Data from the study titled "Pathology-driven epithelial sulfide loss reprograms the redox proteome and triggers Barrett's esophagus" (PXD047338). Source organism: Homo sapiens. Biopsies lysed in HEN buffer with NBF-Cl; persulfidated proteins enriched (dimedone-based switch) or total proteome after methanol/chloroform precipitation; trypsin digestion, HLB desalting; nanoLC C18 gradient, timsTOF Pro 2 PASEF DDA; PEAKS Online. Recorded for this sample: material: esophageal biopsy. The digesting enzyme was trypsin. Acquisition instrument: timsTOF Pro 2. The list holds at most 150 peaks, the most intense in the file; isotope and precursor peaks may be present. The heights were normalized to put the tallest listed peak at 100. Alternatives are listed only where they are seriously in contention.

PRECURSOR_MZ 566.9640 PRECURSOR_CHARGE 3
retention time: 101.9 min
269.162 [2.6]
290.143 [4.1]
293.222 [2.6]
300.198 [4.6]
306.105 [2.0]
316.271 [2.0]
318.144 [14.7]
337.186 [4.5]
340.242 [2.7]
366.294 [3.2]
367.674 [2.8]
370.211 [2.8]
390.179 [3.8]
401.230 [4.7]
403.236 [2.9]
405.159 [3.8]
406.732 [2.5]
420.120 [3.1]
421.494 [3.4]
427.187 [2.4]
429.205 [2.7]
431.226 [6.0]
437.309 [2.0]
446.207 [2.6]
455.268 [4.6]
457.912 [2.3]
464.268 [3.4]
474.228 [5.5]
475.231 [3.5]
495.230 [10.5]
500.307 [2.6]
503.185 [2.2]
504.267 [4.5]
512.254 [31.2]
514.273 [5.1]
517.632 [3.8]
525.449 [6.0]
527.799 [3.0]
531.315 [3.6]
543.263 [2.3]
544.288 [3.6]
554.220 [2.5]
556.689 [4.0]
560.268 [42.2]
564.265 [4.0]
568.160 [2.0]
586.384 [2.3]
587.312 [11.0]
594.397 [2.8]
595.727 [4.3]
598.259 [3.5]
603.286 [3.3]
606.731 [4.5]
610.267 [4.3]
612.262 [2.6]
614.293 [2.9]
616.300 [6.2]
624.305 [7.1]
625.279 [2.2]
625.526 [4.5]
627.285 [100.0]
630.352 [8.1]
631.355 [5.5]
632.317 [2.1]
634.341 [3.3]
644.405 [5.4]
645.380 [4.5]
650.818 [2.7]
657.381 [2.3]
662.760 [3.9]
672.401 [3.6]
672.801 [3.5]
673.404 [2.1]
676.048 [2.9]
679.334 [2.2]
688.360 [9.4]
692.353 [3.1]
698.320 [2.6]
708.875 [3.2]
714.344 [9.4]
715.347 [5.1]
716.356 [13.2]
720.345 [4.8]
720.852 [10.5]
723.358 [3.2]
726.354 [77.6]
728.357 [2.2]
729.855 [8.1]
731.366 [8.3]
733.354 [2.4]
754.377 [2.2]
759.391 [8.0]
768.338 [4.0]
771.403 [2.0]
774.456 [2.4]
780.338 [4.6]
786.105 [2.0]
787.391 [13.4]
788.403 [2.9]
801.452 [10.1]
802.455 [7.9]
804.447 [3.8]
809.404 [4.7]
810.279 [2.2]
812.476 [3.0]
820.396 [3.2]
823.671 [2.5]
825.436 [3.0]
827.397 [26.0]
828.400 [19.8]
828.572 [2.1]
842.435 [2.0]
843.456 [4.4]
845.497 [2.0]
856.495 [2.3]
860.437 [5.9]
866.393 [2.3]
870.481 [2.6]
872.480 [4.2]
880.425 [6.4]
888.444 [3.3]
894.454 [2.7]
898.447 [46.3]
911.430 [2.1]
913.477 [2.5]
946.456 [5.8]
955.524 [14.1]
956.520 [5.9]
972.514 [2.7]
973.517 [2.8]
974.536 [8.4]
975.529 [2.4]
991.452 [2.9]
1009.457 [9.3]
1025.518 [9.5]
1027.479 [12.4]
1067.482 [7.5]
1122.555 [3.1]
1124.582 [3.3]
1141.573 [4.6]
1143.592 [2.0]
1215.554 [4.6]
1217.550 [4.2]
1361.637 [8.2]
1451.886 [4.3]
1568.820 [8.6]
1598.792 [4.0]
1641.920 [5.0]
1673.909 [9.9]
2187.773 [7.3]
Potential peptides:
1) LKPGYLEATVDW(kyn)FR (uncertain)
Neutral mass: 1697.870 Da
Fragment assignments: [(306.105, "DW(kyn) internal"), (318.144, "PGY internal"), (401.230, "b7(2+)"), (431.226, "PGYL internal"), (495.230, "y3-17"), (512.254, "y3"), (527.799, "b10-18(2+)"), (560.268, "PGYLE internal"), (610.267, "y4-17"), (627.285, "y4"), (644.405, "a6"), (672.401, "b6"), (673.404, "b6 M+1"), (720.345, "y12-18(2+)"), (720.852, "y12-17(2+)"), (726.354, "y5"), (754.377, "b13-17(2+)"), (801.452, "b7"), (802.455, "b7 M+1"), (809.404, "y6-18"), (827.397, "y6"), (828.400, "y6 M+1"), (872.480, "b8"), (880.425, "y7-18"), (898.447, "y7"), (955.524, "b9-18"), (956.520, "b9-18 M+1"), (973.517, "b9"), (1009.457, "y8-18"), (1027.479, "y8"), (1122.555, "y9-18")]